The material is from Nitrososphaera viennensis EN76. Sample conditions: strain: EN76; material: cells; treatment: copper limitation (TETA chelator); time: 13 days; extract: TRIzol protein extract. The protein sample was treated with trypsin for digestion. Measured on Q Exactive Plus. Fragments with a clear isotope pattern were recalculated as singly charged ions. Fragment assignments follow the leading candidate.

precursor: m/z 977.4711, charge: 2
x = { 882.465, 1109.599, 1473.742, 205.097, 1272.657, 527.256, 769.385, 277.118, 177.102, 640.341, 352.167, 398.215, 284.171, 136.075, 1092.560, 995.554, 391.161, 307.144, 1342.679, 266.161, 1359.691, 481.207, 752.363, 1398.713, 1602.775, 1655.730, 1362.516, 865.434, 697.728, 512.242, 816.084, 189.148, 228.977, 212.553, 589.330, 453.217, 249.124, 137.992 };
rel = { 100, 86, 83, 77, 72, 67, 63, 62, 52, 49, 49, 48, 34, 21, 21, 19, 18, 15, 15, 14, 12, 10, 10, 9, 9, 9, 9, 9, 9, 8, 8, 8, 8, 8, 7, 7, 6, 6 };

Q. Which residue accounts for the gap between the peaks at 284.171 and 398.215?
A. Observed 114.044, residue mass 114.043, matched to asparagine (N).

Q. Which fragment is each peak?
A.
y2: 284.17
y3: 398.22
y4: 527.26
y5: 640.34
y6: 769.39
y7: 882.47
y8: 995.55
y9: 1109.60
y10: 1272.66
y11: 1359.69
y12: 1473.74
y13: 1602.78
b2: 205.10
b3: 352.17
b4: 481.21
y2-H2O: 266.16
y6-NH3: 752.36
y7-NH3: 865.43
y9-NH3: 1092.56
a2: 177.10
a4: 453.22
FE-CO internal: 249.12
FE internal: 277.12
FEN internal: 391.16
immonium Y: 136.08

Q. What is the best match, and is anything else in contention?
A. GFFENSYNIIEIENHK, 99%

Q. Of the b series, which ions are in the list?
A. b2, b3 and b4.

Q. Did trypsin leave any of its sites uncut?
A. It has none.

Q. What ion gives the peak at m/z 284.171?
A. Ion: y2. m/z: 284.171. Corresponds to the last 2 residues (HK), charge 1+.

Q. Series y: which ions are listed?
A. y2, y3, y4, y5, y6, y7, y8, y9, y10, y11, y12 and y13.